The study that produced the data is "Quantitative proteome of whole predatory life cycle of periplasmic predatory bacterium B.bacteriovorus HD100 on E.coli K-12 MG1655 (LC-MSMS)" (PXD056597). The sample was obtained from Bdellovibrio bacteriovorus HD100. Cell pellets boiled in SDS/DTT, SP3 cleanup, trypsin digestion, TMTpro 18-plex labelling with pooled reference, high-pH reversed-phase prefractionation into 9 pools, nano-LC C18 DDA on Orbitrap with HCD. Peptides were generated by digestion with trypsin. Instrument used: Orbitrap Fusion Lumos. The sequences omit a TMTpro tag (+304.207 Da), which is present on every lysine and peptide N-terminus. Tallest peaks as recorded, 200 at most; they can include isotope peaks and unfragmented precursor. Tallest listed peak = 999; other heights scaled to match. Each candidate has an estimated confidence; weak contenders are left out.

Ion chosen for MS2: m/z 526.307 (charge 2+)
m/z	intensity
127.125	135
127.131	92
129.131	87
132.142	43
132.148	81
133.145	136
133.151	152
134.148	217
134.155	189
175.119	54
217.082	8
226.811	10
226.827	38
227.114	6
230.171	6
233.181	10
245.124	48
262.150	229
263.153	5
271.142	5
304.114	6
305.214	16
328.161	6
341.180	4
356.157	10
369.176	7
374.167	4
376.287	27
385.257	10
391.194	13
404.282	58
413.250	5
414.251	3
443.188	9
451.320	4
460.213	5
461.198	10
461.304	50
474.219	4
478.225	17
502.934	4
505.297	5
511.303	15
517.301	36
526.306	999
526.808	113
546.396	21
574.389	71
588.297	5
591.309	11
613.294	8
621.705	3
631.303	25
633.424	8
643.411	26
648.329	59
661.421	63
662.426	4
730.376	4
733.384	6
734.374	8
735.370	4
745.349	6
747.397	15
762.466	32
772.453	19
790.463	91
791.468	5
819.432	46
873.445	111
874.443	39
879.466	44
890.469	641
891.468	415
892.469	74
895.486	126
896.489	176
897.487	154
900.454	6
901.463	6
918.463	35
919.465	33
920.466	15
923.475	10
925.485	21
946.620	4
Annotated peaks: 127.125 = reporter, 127.131 = reporter, 129.131 = reporter, 132.142 = reporter, 132.148 = reporter, 133.145 = reporter, 133.151 = reporter, 134.148 = reporter, 134.155 = reporter, 175.119 = y1, 245.124 = y2-NH3, 262.150 = y2, 263.153 = y2 isotope, 304.114 = internal SES, 305.214 = whole tag, 374.167 = y3-NH3, 376.287 = a1, 391.194 = y3, 404.282 = b1, 460.213 = y4-H2O, 461.198 = y4-NH3, 461.304 = b2, 478.225 = y4, 517.301 = prec-H2O 2+, 526.306 = prec 2+, 526.808 = prec 2+ isotope, 546.396 = a3, 574.389 = b3, 591.309 = y5, 631.303 = y6-NH3, 633.424 = a4, 643.411 = b4-H2O, 648.329 = y6, 661.421 = b4, 662.426 = b4 isotope, 762.466 = a5, 772.453 = b5-H2O, 790.463 = b5, 791.468 = b5 isotope
Putative peptide: VGLSESR, probability 99%
Backbone bonds with an ion: 6 of 6
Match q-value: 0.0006
Observed mass: 1050.599 Da